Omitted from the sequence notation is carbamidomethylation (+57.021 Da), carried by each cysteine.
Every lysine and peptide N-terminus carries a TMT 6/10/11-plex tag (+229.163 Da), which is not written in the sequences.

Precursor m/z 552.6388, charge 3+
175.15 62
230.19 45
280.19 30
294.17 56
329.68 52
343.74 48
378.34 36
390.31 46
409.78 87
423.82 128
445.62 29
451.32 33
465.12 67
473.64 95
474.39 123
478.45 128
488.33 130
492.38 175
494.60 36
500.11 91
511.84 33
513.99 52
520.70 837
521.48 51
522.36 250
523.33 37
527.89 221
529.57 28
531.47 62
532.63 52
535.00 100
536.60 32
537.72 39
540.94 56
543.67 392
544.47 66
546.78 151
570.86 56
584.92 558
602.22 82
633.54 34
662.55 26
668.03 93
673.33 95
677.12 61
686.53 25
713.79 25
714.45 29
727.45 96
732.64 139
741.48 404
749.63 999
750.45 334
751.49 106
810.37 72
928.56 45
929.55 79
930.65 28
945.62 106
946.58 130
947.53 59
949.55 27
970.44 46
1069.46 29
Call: KVCHANPSER 99%
Calculated monoisotopic mass: 1654.8979 Da
Mass error: -2.0 ppm
Share of listed intensity explained: 34%
Bonds covered: 9 of 9
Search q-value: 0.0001
Protein: Coatomer subunit beta (Copb1, P23514)
Protein's organism: Rattus norvegicus
Observed mass: 1654.895 Da
Order taken from the database: none
Matched peaks: y1 = 175.15 | b3^2 = 423.82 | y4 = 488.33 | b4^2 = 492.38 | b5^2 = 527.89 | y9^2 = 535.00 | parent-H2O^3 = 546.78 | b6^2 = 584.92 | y5 = 602.22 | b7^2 = 633.54 | b8-H2O^2 = 668.03 | y6 = 673.33 | b8^2 = 677.12 | b2 = 686.53 | b9-H2O^2 = 732.64 | b9^2 = 741.48 | y7 = 810.37 | y8 = 970.44 | y9 = 1069.46

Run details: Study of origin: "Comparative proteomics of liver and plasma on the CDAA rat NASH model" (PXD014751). The material is from Rattus norvegicus. Recorded for this sample: strain: Han Wistar (RjHan:WI); time: 12 weeks on diet; diet: CDAA and CSAA animals mixed in one TMT plex. Protein digestion was performed with trypsin. Fragment spectra were generated by CID and measured on Orbitrap Fusion Lumos. Low-resolution MS/MS; allow 0.5 m/z on fragment masses.